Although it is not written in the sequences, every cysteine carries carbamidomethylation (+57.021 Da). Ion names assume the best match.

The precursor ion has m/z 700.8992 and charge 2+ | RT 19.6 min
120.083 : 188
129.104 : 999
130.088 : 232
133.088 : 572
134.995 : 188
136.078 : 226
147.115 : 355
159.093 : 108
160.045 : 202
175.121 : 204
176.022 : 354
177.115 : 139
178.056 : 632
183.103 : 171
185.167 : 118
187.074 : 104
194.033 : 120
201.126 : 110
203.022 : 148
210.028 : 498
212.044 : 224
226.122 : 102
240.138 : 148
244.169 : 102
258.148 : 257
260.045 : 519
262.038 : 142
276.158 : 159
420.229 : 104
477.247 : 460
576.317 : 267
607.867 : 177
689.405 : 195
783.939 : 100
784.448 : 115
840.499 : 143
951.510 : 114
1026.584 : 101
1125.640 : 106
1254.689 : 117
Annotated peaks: 147.115 = y1 +K, 276.158 = y2 +E, 607.867 = y10++, 187.074 = b2 +AD, 1125.640 = b10, 1254.689 = b11 +E, 129.104 = y1-H2O, 130.088 = y1-NH3, 258.148 = y2-H2O
Candidate peptides:
1. ADLDQLRLTVEK, 0.90
Formula: C60H105N17O21
Precursor mass error: +12.0 ppm
Intensity explained: 27%
Backbone bonds with an ion: 3 of 11
Organism: Mus musculus

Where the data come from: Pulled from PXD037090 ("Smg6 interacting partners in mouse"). The specimen is from Mus musculus. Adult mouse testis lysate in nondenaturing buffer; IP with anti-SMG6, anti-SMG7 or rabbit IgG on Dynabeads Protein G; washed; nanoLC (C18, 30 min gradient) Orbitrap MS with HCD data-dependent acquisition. Sample conditions: material: testis lysate; treatment: immunoprecipitation with anti-SMG7. The proteins had been digested by trypsin. The mass spectrometer used was LTQ Orbitrap Elite, with HCD as the fragmentation method.